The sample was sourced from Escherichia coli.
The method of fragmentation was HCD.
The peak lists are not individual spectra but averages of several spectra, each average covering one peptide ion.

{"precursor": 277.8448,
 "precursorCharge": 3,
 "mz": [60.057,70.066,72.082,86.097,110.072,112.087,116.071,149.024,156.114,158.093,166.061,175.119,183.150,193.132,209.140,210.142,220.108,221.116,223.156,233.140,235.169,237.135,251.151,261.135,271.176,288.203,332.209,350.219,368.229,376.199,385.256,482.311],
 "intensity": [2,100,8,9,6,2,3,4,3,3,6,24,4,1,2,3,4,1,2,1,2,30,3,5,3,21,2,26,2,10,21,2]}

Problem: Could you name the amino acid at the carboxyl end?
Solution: The residue is arginine (R).

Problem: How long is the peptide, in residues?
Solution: Peptide length = 7 residues.

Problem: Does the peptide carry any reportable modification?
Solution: Nope.

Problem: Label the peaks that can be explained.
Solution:
175.119  y1
288.203  y2
385.256  y3
193.132  y3²⁺
482.311  y4
237.135  b2
350.219  b3
158.093  y1-NH3
271.176  y2-NH3
368.229  y3-NH3
332.209  b3-H2O
209.140  a2
223.156  int. HL-CO
251.151  int. HL
70.066  P immonium
72.082  V immonium
86.097  L/I immonium
110.072  H immonium
112.087  R-NH3 immonium

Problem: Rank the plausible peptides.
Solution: VHLPPLR, 99%

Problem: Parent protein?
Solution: DNA-binding transcriptional regulator NtrC (glnG, P0AFB8), residues 306 to 312.

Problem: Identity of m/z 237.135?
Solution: m/z 237.135 is assigned as b2, that is, the first 2 residues (VH), charge 1+.